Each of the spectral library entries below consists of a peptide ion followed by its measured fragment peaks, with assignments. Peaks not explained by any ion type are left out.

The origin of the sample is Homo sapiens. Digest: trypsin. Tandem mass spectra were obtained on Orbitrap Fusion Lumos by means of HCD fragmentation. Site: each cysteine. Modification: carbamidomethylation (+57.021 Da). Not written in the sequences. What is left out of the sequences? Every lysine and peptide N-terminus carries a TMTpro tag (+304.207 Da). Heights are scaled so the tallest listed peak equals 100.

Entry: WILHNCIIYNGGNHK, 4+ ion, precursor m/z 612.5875
- 110.071 : 100 <immonium H>
- 136.076 : 9 <immonium Y>
- 252.109 : 12 <int HN>
- 275.081 : 14 <int NC>
- 294.693 : 26 <y2^2>
- 305.214 : 20 <tag ion>
- 388.164 : 12 <int NCI>
- 408.736 : 7 <y5^2>
- 427.764 : 16 <b4^2>
- 451.320 : 73 <y1>
- 463.299 : 7 <a1>
- 465.758 : 9 <y6^2>
- 484.785 : 17 <b5^2>
- 491.294 : 43 <b1>
- 547.290 : 13 <y7^2>
- 564.801 : 30 <b6^2>
- 565.302 : 38 <b6^2+i>
- 588.379 : 21 <y2>
- 603.831 : 12 <y8^2>
- 604.333 : 14 <y8^2+i>
- 604.379 : 85 <b2>
- 621.343 : 18 <b7^2>
- 621.845 : 20 <b7^2+i>
- 677.885 : 10 <b8^2>
- 678.387 : 15 <b8^2+i>
- 717.463 : 87 <b3>
- 816.465 : 11 <y5>
- 930.506 : 10 <y6>
- 1093.571 : 11 <y7>
Certainty: 0.99

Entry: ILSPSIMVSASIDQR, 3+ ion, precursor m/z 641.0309
- 303.176 : 98 <y2>
- 531.383 : 33 <b2>
- 618.320 : 28 <y5>
- 618.414 : 63 <b3>
- 689.356 : 26 <y6>
- 776.388 : 100 <y7>
- 784.488 : 73 <b5-H2O>
- 802.498 : 62 <b5>
- 875.456 : 54 <y8>
- 915.582 : 47 <b6>
- 1006.496 : 31 <y9>
Certainty: 0.99

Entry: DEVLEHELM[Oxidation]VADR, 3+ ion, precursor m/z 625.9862
- 110.071 : 70 <immonium H>
- 158.092 : 5 <y1-NH3>
- 175.119 : 47 <y1>
- 239.113 : 7 <int EH-CO>
- 243.134 : 4 <int LE>
- 249.098 : 12 <int EH-H2O>
- 267.108 : 20 <int EH>
- 273.119 : 5 <y2-NH3>
- 290.145 : 4 <y2>
- 344.156 : 4 <y3-NH3>
- 361.182 : 11 <y3>
- 378.140 : 4 <int EHE-H2O>
- 380.192 : 4 <int LEH>
- 396.151 : 5 <int EHE>
- 420.241 : 15 <b1>
- 460.251 : 19 <y4>
- 461.740 : 25 <y8-CH4SO^2>
- 493.739 : 21 <y8^2>
- 514.272 : 47 <b6^2>
- 521.289 : 5 <a2>
- 543.288 : 33 <y5-CH4SO>
- 549.284 : 52 <b2>
- 569.788 : 4 <b7-H2O^2>
- 578.794 : 50 <b7^2>
- 604.653 : 45 <parent-CH4SO^3>
- 607.286 : 11 <y5>
- 619.984 : 4 <parent-H2O^3>
- 620.357 : 12 <a3>
- 635.335 : 16 <b8^2>
- 648.352 : 90 <b3>
- 656.372 : 67 <y6-CH4SO>
- 708.853 : 11 <b9^2>
- 720.369 : 25 <y6>
- 733.440 : 6 <a4>
- 758.388 : 5 <b10^2>
- 761.435 : 56 <b4>
- 785.413 : 68 <y7-CH4SO>
- 831.401 : 4 <y7-H2O>
- 849.411 : 26 <y7>
- 862.483 : 8 <a5>
- 890.478 : 100 <b5>
- 922.472 : 40 <y8-CH4SO>
- 986.469 : 16 <y8>
- 1051.514 : 26 <y9-CH4SO>
- 1115.513 : 8 <y9>
- 1164.597 : 16 <y10-CH4SO>
- 1228.595 : 5 <y10>
Certainty: 0.99